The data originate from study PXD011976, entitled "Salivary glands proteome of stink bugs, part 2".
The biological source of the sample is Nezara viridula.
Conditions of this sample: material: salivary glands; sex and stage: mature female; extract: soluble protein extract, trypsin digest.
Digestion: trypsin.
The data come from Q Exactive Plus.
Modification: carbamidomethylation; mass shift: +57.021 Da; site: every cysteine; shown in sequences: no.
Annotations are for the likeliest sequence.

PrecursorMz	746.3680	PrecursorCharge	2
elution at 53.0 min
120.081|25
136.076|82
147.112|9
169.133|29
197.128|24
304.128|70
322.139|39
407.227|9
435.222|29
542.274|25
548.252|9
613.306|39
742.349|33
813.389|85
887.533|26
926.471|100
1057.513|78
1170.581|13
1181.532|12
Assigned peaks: imm F 120.08, imm Y 136.08, b(3)-18 304.13, b(3) 322.14, a(4) 407.23, b(4) 435.22, y(4) 542.27, b(5)-18 548.25, y(5) 613.31, y(6) 742.35, y(7) 813.39, y(8) 926.47, y(9) 1057.51
Candidates:
* GTYLMIAEAFYGR (99%)
Modified residues: none
Formula: C69H102N16O19S
Theoretical neutral mass: 1490.7228 Da
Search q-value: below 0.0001
Protein: SUEL-type lectin domain-containing protein (NEZAVI_LOCUS10543, A0A9P0HGU7)
Species: Nezara viridula
Precursor neutral mass: 1490.721 Da
Residues whose order the peaks leave open: G1-Y3, F10-R13